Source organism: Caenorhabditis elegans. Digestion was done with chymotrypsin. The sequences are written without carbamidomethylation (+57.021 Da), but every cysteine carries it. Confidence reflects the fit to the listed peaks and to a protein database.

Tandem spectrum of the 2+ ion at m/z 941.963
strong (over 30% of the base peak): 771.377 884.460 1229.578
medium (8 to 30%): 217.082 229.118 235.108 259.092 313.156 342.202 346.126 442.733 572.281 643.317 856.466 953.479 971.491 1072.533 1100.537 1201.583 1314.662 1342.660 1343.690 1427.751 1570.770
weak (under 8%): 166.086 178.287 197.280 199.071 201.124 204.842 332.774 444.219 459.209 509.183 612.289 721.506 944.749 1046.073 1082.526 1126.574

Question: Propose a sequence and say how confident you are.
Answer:
1. RGTEGAAQLSEEILDFF (99%)

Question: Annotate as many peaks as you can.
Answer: y(1) 166.086 | y(2) 313.156 | b(4) 444.219 | b(6) 572.281 | b(7) 643.317 | b(8) 771.377 | b(9) 884.460 | b(9)^2 442.733 | b(10) 971.491 | b(11) 1100.537 | b(12) 1229.578 | b(13) 1342.660 | b(15) 1570.770 | b(10)-H2O 953.479 | b(11)-H2O 1082.526 | a(9) 856.466 | a(11) 1072.533 | a(12) 1201.583 | a(13) 1314.662 | int. SE-H2O 199.071 | int. LS 201.124 | int. SE 217.082 | int. LD 229.118 | int. EE 259.092 | int. ILD 342.202 | int. SEE 346.126 | int. LSEE 459.209